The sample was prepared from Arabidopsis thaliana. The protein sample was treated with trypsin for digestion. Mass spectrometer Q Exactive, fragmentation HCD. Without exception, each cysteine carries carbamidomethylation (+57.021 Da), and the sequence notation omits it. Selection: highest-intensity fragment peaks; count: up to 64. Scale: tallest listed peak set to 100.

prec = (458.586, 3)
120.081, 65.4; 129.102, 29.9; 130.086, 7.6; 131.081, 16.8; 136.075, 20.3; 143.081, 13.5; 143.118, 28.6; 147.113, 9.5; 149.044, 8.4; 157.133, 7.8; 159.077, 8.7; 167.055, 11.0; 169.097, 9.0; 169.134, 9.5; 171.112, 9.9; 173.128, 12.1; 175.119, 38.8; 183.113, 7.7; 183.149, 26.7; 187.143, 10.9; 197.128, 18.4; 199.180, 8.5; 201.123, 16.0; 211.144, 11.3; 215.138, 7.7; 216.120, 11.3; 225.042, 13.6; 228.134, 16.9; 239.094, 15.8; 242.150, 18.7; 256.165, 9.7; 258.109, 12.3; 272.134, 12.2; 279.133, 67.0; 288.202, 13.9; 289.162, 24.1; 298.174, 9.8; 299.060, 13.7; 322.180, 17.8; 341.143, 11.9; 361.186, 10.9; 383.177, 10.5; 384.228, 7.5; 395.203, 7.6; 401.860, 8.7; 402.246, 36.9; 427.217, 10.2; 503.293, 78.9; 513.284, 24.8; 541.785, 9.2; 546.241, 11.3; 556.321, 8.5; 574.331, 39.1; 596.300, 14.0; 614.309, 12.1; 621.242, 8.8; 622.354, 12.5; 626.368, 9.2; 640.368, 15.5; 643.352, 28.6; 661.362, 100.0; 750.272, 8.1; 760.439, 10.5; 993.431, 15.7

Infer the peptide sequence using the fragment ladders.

With m/z 458.586 and charge 3+, the precursor has a neutral mass of 1372.736 Da.

The y series goes from the C-terminus, and its starting value is water plus a proton (19.018):
y1 175.119: +156.101 = R
y2 289.162: +114.043 = N
y3 402.246: +113.084 = L/I
y4 503.293: +101.047 = T
y5 574.331: +71.038 = A
y6 661.362: +87.031 = S
From the last y ion up to MH+: 712.38 = a gap of unknown composition

The b-ion series, read from the N-terminus, with a start of 1.007 (one proton):
b2 143.081: +142.074 = a gap consistent with A + A
b3 256.165: +113.084 = L/I
b? 614.309: +358.144 = a gap of unknown composition

Joining the ladders at b 614.309 and y 661.362: 99.08 = V

These singly charged ions give only part of the sequence: [142.074 Da]L[358.144 Da]VSATLNR. I and L are not distinguished.

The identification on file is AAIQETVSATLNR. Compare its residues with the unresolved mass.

AA weighs 142.074, for the gap of 142.074.
QET weighs 358.149, for the gap of 358.144.
Its calculated mass is 1372.731 Da, and the precursor gives 1372.736.

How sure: 99%
Identified fragments: 661.36 y(6), 503.29 y(4), 574.33 y(5), 175.12 y(1), 402.25 y(3), 643.35 y(6)-H2O, 289.16 y(2), 322.18 y(6)-H2O^2+, 596.30 b(6)-H2O, 143.08 b(2), 272.13 y(2)-NH3, 614.31 b(6), 256.17 b(3), 556.32 y(5)-H2O